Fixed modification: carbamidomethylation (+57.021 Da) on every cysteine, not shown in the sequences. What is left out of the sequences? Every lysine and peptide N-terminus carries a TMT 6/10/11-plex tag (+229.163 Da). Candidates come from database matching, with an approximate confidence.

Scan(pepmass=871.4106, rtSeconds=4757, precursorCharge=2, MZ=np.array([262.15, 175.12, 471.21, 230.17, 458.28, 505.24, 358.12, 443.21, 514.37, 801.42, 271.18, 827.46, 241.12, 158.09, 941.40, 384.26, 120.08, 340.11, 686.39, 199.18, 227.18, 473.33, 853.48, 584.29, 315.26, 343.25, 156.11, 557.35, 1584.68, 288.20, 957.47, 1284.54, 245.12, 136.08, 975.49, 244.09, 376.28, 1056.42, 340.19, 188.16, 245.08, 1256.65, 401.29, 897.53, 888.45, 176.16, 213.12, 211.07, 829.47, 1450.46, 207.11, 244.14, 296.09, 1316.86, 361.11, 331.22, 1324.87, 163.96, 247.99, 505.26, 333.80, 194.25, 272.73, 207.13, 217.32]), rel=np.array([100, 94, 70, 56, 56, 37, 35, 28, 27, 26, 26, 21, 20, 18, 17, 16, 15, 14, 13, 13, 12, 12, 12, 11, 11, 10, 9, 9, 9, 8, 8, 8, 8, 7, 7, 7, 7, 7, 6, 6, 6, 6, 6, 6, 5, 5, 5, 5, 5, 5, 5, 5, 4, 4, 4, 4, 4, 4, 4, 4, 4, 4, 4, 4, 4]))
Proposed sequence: LDVEDSSFDQDSR
Conf.: firm, 99%
Chemical formula: C69[13C]4H113N18[15N]O30
Calculated monoisotopic mass: 1740.8005 Da
Protein: Actin-binding LIM protein 2 (Ablim2, Q8BL65)
Protein positions: 447-459
Order not shown by the fragments: F8-D9, Q10-D11
Annotation: F immonium 120.08; y1-NH3 158.09; y1 175.12; tag ion 230.17; internal DQ 244.09; y2-H2O 244.14; internal ED 245.08; y2-NH3 245.12; y2 262.15; a1 315.26; b1 343.25; b2 458.28; y4 505.24; b3 557.35; b4 686.39; b5 801.42; b6 888.45; y8 941.40; b7-H2O 957.47; b7 975.49; y9 1056.42; y11 1284.54

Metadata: The sample under study is from Mus musculus. Recorded for this sample: material: spinal cord, Triton X-100 insoluble fraction; extract: 0.5% Triton X-100 insoluble fraction. Digest: trypsin. MS instrument: Orbitrap Fusion Lumos.